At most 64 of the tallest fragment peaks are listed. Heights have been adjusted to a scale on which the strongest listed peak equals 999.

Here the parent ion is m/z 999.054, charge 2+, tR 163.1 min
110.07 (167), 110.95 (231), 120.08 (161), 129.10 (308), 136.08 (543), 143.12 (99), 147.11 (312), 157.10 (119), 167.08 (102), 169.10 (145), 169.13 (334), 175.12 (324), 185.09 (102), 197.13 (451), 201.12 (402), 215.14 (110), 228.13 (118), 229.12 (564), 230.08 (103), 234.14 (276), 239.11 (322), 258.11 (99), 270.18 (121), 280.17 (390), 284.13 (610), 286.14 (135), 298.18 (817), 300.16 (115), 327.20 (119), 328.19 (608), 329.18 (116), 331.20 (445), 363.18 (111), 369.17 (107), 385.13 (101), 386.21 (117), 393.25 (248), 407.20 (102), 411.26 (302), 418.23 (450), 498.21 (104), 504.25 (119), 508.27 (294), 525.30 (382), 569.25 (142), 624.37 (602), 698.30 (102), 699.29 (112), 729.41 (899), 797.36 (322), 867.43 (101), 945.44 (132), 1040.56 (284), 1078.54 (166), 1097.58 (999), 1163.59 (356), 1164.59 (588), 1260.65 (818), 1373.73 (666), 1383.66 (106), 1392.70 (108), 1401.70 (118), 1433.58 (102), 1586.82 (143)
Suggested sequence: PVTLNVLYGPDVPTISPSK
Estimated confidence: 99%
Alternative assignments: none close
Modified residues: none | Theoretical neutral mass: 1996.0881 Da | Share of listed intensity explained: 62% | Backbone bonds with an ion: 13 of 18 | Protein match: Cell adhesion molecule CEACAM6 (CEACAM6, P40199) | Residues: 228-246 | Organism: Homo sapiens | Observed mass: 1996.093 Da | Specificity: one end was not made by the enzyme | Stretches of unproven order: P1-V2, P10-V12, P13-I15
Annotation:
ion	m/z
y1-H2O	129.10
imm(Y)	136.08
y1	147.11
int(SP-CO)	157.10
int(SP-H2O)	167.08
a2	169.13
int(SP)	185.09
b2	197.13
int(VT)	201.12
int(TL)	215.14
int(LN)	228.13
y2	234.14
a3	270.18
b3-H2O	280.17
b3	298.18
int(LNV)	327.20
int(TLN)	329.18
y3	331.20
int(GPDV)	369.17
b4-H2O	393.25
b4	411.26
y4	418.23
b5-NH3	508.27
b5	525.30
b6	624.37
y7	729.41
y10	1040.56
y11	1097.58
y12	1260.65
y13	1373.73

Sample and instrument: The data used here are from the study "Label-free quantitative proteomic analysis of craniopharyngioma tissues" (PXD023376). Sample source (organism): Homo sapiens. Conditions of this sample: material: tumor tissue; clinical group: adamantinomatous craniopharyngioma. Digest: trypsin. Spectra were acquired by HCD fragmentation; the instrument was Q Exactive Plus.